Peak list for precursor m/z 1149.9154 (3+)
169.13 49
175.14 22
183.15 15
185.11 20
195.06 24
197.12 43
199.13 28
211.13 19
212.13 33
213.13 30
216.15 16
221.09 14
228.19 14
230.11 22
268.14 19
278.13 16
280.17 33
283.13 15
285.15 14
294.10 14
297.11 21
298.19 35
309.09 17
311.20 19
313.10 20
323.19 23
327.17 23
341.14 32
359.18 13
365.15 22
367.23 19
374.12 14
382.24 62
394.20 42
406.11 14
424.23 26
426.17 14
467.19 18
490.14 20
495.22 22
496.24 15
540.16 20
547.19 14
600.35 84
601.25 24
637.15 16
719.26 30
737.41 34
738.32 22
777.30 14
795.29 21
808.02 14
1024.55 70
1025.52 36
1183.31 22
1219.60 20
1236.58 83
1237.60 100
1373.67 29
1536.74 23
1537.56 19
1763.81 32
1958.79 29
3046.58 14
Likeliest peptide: ETQTNYGVNPVTLPAVNIYHPDSSIHPGGLTR (90%)
Mods: none
Mass error: +0.7 ppm
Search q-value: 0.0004
Taxon: Escherichia coli
Order not fixed by the main ion series: E1-Q3, T4-V16, N17-I18, P21-D22, S23-I25, P27-G29, L30-T31
Fragment matches: {"y1": 175.14, "y3^2+": 195.06, "b3-18": 341.14, "b3": 359.18, "y6": 600.35, "y6 isotope": 601.25, "b6-18": 719.26, "y7": 737.41, "b7-17": 777.30, "y10": 1024.55, "y10 isotope": 1025.52, "y12-17": 1219.60, "y12": 1236.58, "y13": 1373.67, "y14": 1536.74, "y14 isotope": 1537.56, "y16": 1763.81}

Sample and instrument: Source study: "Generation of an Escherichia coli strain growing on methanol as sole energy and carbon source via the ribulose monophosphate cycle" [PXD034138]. Source species: Escherichia coli. Conditions of this sample: material: cells. Cleaved with trypsin. Instrument = Orbitrap Fusion Lumos. Fragment m/z values are accurate only to about 0.5.